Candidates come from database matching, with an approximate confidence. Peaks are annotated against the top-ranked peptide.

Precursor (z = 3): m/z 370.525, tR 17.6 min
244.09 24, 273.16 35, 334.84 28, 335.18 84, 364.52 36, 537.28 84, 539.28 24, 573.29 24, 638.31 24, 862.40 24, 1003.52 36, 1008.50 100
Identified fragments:
  537.28 y_4
  638.31 y_5
  1008.50 y_8
  573.29 b_5
  364.52 parent-H2O³⁺
  244.09 internal QD
First choice: TDRVTFQDK [very likely]
Theoretical neutral mass: 1108.5513 Da
Cleavages seen: 3 of 8
Species: Mus musculus
Order not fixed by the main ion series: D2-V4, F6-K9

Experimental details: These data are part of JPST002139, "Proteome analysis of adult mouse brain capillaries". Organism(s): Mus musculus. Brain capillary fractions isolated from single mouse brains and whole brain lysates; trypsin digestion with phase transfer surfactant; nanoLC on TripleTOF, information-dependent acquisition (IDA) and DIA/SWATH for quantification. Conditions of this sample: time: adult. Enzyme: trypsin. Data were collected on TripleTOF 5600.